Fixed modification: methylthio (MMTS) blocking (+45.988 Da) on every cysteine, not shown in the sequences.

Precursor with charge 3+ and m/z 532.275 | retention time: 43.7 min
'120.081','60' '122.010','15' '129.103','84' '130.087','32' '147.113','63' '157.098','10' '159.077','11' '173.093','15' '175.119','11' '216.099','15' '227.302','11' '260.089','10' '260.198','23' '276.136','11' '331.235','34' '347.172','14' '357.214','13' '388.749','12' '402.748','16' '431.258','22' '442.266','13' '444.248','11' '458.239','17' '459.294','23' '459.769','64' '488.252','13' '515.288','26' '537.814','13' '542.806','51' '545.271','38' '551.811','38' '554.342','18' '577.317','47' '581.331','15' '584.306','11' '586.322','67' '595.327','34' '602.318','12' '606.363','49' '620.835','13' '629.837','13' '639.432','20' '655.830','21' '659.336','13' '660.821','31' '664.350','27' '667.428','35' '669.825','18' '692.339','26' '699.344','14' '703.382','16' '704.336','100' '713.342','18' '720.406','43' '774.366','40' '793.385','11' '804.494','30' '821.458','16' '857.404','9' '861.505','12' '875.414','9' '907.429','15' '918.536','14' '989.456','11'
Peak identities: 147.113 is y1 +K, 260.198 is y2 +L, 331.235 is y3 +A, 459.294 is y4 +Q, 606.363 is y5 +F, 720.406 is y6 +N, 821.458 is y7 +T, 357.214 is b3 +KVE, 444.248 is b4 +S, 515.288 is b5 +A, 602.318 is b6 +S, 659.336 is b7 +G, 774.366 is b8 +D, 875.414 is b9 +T, 989.456 is b10 +N, 129.103 is y1-H2O, 130.087 is y1-NH3, 442.266 is y4-NH3, 703.382 is y6-NH3, 488.252 is y9-H2O++, 584.306 is b6-H2O, 857.404 is b9-H2O, 216.099 is internal-ASG, 260.089 is internal-SGD, 347.172 is internal-FQA, 120.081 is imm(F)
Putative IDs:
* KVESASGDTNFQALK (confident)
Calculated monoisotopic mass: 1593.7999 Da
Matched intensity: 41%
Bond coverage: 12 of 14
Order not shown by the fragments: K1-E3

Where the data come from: The material is from Arabidopsis thaliana. Conditions of this sample: strain: Col-0; material: seedlings, 7-day-old; extract: streptavidin pull-down of biotinylated proteins, on-bead trypsin digest. Proteins were proteolysed with trypsin. Fragmentation was carried out by HCD, with Orbitrap Exploris 480 as the instrument.